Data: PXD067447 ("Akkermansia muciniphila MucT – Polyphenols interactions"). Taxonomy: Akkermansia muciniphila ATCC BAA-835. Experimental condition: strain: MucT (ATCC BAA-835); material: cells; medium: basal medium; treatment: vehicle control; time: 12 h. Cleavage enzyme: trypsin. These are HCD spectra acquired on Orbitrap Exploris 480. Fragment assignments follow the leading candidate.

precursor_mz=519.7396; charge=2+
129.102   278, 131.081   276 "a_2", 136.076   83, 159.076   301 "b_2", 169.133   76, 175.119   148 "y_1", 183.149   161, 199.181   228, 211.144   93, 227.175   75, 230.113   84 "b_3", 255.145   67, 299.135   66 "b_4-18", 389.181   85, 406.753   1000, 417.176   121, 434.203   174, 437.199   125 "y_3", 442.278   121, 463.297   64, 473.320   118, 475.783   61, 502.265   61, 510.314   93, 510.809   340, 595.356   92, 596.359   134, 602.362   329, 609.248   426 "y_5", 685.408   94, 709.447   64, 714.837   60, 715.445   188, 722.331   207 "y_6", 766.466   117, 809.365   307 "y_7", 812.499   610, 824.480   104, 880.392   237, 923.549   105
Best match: SAASLGDMMR, 99%
Molecular formula: C40H71N13O15S2; Theoretical neutral mass: 1037.4634 Da; Precursor mass error: +1.2 ppm; Cleavages seen: 6 of 9; Protein: Uncharacterized protein (Amuc_1570, B2ULK4); Residues: 26-35; Order taken from the database: S1-A2, G6-D7